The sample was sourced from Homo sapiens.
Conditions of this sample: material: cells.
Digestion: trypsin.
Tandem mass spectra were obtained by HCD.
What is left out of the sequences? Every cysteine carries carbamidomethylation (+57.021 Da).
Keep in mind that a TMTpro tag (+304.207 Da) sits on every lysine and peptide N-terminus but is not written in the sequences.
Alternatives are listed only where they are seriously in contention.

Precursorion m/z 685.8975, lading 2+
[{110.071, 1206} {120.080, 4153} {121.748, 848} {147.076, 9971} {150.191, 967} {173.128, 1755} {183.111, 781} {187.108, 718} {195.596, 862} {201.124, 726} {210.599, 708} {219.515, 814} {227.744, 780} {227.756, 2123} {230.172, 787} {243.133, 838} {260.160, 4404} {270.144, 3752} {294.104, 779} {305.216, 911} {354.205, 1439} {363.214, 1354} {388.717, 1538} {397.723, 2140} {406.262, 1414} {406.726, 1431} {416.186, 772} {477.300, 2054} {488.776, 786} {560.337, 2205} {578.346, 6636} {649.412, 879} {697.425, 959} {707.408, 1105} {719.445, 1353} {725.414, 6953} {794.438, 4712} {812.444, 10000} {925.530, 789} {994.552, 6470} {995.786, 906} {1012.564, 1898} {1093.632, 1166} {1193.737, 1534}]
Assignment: TATFSISVLQ
How sure: 99%
Formula: C56[13C]7H104N12[15N]2O19
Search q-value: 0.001
Source protein: Eukaryotic initiation factor 4A-III (EIF4A3, P38919)
Residues: 89-98
Precursor neutral mass: 1369.780 Da
Cleavage: one end was not made by the enzyme
Assigned peaks:
* 120.080 = imm F
* 147.076 = y1
* 173.128 = internal SI-CO
* 183.111 = internal SI-H2O
* 187.108 = internal SV
* 201.124 = internal SI
* 243.133 = y2-NH3
* 260.160 = y2
* 305.216 = whole tag
* 406.262 = b1
* 477.300 = b2
* 560.337 = b3-H2O
* 578.346 = b3
* 707.408 = b4-H2O
* 725.414 = b4
* 794.438 = b5-H2O
* 812.444 = b5
* 925.530 = b6
* 994.552 = b7-H2O
* 1012.564 = b7